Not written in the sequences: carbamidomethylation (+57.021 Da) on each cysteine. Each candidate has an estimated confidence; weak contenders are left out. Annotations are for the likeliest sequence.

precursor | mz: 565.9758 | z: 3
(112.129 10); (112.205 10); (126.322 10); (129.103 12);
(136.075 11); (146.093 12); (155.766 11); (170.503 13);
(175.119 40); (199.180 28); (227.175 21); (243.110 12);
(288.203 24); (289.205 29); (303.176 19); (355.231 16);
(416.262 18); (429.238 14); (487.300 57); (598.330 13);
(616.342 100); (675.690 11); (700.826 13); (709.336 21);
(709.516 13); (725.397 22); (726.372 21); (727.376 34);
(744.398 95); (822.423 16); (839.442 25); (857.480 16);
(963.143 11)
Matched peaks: 175.119 = y1, 303.176 = y2, 416.262 = y3, 487.300 = y4, 616.342 = y5, 744.398 = y6, 857.480 = y7, 429.238 = y7(2+), 227.175 = b2, 355.231 = b3, 725.397 = b6, 839.442 = b7, 598.330 = y5-18, 727.376 = y6-17, 726.372 = y12-18(2+), 822.423 = b7-17, 199.180 = a2, 243.110 = int. QN
Top hit: LLQQNQNLQEALQR 0.99
PTMs: none
Elemental formula: C71H122N24O24
Calculated monoisotopic mass: 1694.9064 Da
Bonds covered: 10 of 13
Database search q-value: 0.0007
Protein: Oxidized low-density lipoprotein receptor 1 (Olr1, O70156)
Organism: Rattus norvegicus
Residues the ladder does not order: Q4-Q6

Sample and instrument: The analysed material came from Rattus norvegicus. Sample conditions: material: decellularized polycaprolactone fiber reinforced biotube. Proteins were cut into peptides with trypsin. The instrument in this experiment was Orbitrap Fusion; ions were fragmented by HCD.